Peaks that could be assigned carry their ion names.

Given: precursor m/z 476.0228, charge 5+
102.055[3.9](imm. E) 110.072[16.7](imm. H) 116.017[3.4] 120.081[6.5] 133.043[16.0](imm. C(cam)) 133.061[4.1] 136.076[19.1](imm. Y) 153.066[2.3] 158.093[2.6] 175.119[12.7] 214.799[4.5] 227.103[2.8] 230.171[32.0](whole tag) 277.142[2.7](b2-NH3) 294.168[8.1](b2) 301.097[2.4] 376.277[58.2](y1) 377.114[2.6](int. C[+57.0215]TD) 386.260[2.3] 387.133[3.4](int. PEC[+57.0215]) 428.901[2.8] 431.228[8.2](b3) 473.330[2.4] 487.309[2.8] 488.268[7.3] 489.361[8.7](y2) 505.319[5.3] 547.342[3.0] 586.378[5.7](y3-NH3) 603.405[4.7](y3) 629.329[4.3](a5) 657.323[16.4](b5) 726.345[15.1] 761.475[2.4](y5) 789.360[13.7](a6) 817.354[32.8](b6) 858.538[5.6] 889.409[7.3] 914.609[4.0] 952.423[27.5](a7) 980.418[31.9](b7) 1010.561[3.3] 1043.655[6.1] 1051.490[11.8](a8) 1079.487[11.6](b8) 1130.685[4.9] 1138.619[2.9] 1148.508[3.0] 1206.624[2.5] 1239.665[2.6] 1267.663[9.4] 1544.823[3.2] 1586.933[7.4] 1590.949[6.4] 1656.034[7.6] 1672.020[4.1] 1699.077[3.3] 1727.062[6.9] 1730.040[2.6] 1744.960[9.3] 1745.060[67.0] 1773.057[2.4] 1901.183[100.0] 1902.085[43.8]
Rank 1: HRHPEC[+57.0215]YVC[+57.0215]TDC[+57.0215]GTNLK[+229.1629]
Confidence in the match: high
Elemental formula: C95[13C]4H155N30[15N]O31S3
Theoretical neutral mass: 2375.0772 Da
Share of listed intensity explained: 46%
Bonds covered: 10 of 16
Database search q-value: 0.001
Observed mass: 2375.078 Da
Residues whose order the peaks leave open: H1-R2, P4-E5, C9-C12, G13-T14

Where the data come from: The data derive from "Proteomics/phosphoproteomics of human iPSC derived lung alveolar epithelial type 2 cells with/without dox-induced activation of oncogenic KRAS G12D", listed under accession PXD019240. Material from Homo sapiens was analysed. Protease for the digest: trypsin. Spectrometer: Q Exactive HF-X. The peak lists were processed by MaxQuant, which moves fragments of known charge to their 1+ m/z.